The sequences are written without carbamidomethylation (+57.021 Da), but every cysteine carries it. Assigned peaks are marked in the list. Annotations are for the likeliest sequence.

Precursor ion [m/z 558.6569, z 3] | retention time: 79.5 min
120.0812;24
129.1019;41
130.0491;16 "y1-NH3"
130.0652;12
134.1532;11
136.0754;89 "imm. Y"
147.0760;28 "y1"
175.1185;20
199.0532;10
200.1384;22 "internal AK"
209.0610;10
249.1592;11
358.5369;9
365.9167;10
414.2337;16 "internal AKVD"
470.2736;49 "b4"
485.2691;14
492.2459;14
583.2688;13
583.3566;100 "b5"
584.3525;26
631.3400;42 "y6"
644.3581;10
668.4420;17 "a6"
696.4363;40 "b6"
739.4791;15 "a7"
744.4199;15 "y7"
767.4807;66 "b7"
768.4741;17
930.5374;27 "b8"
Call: RVVDLIAYIAKVDAQ
Confidence: 99%
Molecular formula: C76H128N20O22; Calculated monoisotopic mass: 1672.9512 Da; Precursor error: -1.4 ppm; Source protein: Glyceraldehyde-3-phosphate dehydrogenase (ASPBRDRAFT_196232, A0A1L9UKG1); Protein's organism: Aspergillus brasiliensis; Neutral mass: 1672.949 Da; Order not shown by the fragments: R1-D4, A10-A14

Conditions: Species sampled: Aspergillus brasiliensis CBS 101740. Experimental condition: strain: CBS 101740; material: conidia; treatment: pulsed light; dose: 1.24 J/cm2. The proteins were cleaved with trypsin. For these measurements the instrument was Q Exactive HF.